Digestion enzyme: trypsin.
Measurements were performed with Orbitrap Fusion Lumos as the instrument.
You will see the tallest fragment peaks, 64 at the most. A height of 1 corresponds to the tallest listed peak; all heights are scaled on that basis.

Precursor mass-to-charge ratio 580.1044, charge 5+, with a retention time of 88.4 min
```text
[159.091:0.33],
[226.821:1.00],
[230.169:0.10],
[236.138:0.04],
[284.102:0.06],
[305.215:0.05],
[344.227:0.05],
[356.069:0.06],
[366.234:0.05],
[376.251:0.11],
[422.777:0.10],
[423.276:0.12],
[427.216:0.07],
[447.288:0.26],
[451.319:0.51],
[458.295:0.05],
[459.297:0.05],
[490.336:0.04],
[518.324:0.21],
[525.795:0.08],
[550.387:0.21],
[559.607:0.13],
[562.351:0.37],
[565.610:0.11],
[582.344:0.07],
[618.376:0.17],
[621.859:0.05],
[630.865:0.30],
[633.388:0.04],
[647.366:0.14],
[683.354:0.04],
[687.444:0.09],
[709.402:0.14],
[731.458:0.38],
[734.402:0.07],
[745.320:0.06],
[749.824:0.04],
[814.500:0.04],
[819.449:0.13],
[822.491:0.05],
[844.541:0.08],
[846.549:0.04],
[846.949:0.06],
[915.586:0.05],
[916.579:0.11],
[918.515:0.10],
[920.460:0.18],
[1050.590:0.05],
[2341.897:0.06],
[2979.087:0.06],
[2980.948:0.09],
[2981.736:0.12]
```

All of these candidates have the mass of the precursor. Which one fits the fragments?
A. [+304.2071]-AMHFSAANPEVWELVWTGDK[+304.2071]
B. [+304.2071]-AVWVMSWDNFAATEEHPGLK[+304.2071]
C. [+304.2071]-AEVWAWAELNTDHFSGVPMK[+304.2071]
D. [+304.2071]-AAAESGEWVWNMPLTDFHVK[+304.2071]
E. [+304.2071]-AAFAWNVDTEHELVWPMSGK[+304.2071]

D: [+304.2071]-AAAESGEWVWNMPLTDFHVK[+304.2071]. Match counts for b and y ions: 2 for A, 2 for B, 2 for C, 14 for D and 3 for E.

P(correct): 0.99
Annotated peaks: 159.091 imm(W), 305.215 tag ion, 344.227 y(3)++, 376.251 b(1)+, 427.216 int PLTD, 447.288 b(2)+, 451.319 y(1)+, 490.336 a(3)+, 518.324 b(3)+, 525.795 y(6)++, 550.387 y(2)+, 582.344 y(7)++, 621.859 y(8)-H2O++, 630.865 y(8)++, 647.366 b(4)+, 687.444 y(3)+, 734.402 b(5)+, 920.460 b(7)+, 1050.590 y(6)+